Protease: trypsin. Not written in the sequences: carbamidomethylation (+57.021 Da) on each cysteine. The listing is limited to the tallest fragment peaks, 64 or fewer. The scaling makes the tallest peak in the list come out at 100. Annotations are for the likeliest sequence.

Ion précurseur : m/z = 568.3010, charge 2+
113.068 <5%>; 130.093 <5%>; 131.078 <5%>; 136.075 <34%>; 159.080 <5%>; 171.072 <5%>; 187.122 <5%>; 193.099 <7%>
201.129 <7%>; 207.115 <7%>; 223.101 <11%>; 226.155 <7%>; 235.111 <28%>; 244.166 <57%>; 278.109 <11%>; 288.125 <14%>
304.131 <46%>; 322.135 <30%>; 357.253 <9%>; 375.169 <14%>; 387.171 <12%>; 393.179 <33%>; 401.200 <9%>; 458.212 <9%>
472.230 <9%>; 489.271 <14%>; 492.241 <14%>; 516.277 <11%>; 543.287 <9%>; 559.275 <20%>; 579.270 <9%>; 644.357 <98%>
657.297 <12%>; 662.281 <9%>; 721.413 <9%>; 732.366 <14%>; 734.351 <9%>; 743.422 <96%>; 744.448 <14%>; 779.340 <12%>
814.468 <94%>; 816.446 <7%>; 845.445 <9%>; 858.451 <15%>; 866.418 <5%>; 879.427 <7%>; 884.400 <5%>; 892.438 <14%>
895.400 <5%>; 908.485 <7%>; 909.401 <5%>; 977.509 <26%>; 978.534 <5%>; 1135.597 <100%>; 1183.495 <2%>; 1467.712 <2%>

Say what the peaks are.
244.166: y2
357.253: y3
644.357: y6
743.422: y7
814.468: y8
977.509: y9
489.271: y9++
159.080: b2
322.135: b3
393.179: b4
492.241: b5
579.270: b6
779.340: b8
892.438: b9
226.155: y2-H2O
304.131: b3-H2O
375.169: b4-H2O
131.078: a2
559.275: p-H2O++
1135.597: p
207.115: int YA-CO
235.111: int YA
401.200: int SEAI
136.075: imm(Y)

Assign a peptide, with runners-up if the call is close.
ASYAVSEAIPK (almost certain, 99%)

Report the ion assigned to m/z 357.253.
The peak at m/z 357.253 comes from y3, that is, the last 3 residues (IPK), charge 1+.

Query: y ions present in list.
y2, y3, y6, y7, y8 and y9.

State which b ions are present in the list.
b2, b3, b4, b5, b6, b8 and b9.

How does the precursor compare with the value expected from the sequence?
The computed m/z is 568.3033; the error is therefore -4.1 ppm.